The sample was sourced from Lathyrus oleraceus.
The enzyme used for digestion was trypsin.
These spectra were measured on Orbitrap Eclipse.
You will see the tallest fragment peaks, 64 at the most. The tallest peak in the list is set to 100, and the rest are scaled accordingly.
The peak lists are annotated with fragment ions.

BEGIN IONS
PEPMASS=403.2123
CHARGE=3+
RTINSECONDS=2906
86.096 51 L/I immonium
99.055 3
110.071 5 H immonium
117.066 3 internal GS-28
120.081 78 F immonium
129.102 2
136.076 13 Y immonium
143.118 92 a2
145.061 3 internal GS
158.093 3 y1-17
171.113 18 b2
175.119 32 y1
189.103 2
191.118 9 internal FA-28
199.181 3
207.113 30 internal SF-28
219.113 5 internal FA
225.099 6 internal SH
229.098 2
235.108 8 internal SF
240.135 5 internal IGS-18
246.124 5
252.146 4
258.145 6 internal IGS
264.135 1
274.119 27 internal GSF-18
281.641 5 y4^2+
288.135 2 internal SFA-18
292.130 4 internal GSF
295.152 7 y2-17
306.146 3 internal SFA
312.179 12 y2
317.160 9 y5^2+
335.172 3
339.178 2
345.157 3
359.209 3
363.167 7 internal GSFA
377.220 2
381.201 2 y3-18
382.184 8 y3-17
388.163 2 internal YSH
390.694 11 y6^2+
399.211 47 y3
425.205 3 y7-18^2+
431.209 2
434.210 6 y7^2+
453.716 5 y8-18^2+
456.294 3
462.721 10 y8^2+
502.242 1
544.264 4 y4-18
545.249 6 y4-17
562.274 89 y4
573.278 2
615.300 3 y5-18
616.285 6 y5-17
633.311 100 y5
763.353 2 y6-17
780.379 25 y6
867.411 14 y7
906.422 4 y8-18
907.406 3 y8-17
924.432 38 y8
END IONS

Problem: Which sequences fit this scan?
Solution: GLIGSFAYSHR
Probability: 99%
Not ruled out: none in contention

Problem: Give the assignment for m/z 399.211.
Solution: The ion at m/z 399.211 is y3, corresponding to the last 3 residues (SHR), charge 1+.

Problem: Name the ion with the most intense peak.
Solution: The m/z 633.311 peak is y5, meaning the last 5 residues (AYSHR), charge 1+.

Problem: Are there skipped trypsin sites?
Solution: Count: 0.

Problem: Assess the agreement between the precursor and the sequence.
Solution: m/z calculated: 403.2121. Resulting error: +0.4 ppm.